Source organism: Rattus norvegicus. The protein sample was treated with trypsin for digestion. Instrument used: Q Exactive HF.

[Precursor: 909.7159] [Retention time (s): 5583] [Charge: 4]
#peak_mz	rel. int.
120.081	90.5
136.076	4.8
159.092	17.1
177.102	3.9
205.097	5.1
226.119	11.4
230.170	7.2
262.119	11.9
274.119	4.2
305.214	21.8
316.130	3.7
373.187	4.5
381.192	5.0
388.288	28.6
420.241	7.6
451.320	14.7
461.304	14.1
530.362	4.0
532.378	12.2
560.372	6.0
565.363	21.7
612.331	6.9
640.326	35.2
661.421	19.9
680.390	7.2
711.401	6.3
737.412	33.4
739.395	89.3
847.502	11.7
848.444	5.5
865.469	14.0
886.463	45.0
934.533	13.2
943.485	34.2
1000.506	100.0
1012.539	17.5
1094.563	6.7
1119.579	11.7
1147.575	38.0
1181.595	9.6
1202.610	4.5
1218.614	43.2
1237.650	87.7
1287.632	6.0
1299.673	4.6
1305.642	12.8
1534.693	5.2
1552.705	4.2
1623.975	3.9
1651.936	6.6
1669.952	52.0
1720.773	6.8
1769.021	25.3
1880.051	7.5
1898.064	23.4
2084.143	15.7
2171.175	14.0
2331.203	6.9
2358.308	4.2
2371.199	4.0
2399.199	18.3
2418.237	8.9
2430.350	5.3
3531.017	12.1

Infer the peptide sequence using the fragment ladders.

The precursor at m/z 909.7159, charge 4+, has a neutral mass of 3634.834 Da.

Here is the y series, read from the C-terminus and starting from water plus a proton (19.018):
y1 451.320: +432.302 = K(+304.21)
y2 565.363: +114.043 = N
y3 680.390: +115.027 = D
y4 737.412: +57.022 = G
y5 865.469: +128.057 = Q
y6 1012.539: +147.070 = F
y8 1237.650: +225.111 = possibly P + Q
y9 1669.952: +432.302 = K(+304.21)
y10 1769.021: +99.069 = V
y11 1898.064: +129.043 = E
y12 2084.143: +186.079 = W
y13 2171.175: +87.032 = S
y14 2331.203: +160.028 = C(+57.02)
y15 2418.237: +87.034 = S
Going from the last y ion to the whole peptide (MH+): 1217.60 = unidentified residues

b ladder (N-terminus first), start = proton (1.007):
b1 420.241: +419.234 = D with the terminal +304.21
b3 640.326: +220.085 = possibly G + Y
b4 739.395: +99.069 = V
b5 886.463: +147.068 = F
b6 943.485: +57.022 = G
b7 1000.506: +57.021 = G
b8 1147.575: +147.069 = F
b9 1218.614: +71.039 = A
b10 1305.642: +87.028 = S
b12 1552.705: +247.063 = possibly C(+57.02) + S
b 2399.199: +846.494 = unidentified residues

What the steps support is (+304.21)-D[220.085]VFGGFASC(+57.02)SWEVK(+304.21)[225.111]FQGDNK(+304.21); they leave the rest open.

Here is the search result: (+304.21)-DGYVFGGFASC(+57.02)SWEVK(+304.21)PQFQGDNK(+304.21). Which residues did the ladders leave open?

GY accounts for the 220.085 gap (calc. 220.085).
PQ accounts for the 225.111 gap (calc. 225.111).
Peptide mass: 3634.834 Da (calculated).

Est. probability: 0.99
Assigned peaks:
y1 +K(+304.21) 451.320
y2 +N 565.363
y3 +D 680.390
y4 +G 737.412
y5 +Q 865.469
y6 +F 1012.539
y8 +PQ 1237.650
y9 +K(+304.21) 1669.952
y10 +V 1769.021
y11 +E 1898.064
y12 +W 2084.143
y13 +S 2171.175
y14 +C(+57.02) 2331.203
y15 +S 2418.237
b1 +(+304.21)-D 420.241
b3 +GY 640.326
b4 +V 739.395
b5 +F 886.463
b6 +G 943.485
b7 +G 1000.506
b8 +F 1147.575
b9 +A 1218.614
b10 +S 1305.642
b12 +C(+57.02)S 1552.705
b16 2399.199
y5-NH3 848.444
y9-H2O 1651.936
y11-H2O 1880.051
b10-H2O 1287.632
b12-H2O 1534.693
b13-H2O 1720.773
a3 612.331
a4 711.401
a8 1119.579
a16 2371.199
internal FG-CO 177.102
internal FG 205.097
internal PQ 226.119
internal FGG 262.119
internal SW 274.119
internal WE 316.130
internal PQF 373.187
internal K(+304.21)P 530.362
internal VK(+304.21) 532.378
internal EVK(+304.21) 661.421
internal WEVK(+304.21) 847.502
immonium F 120.081
immonium Y 136.076
immonium W 159.092
whole tag 305.214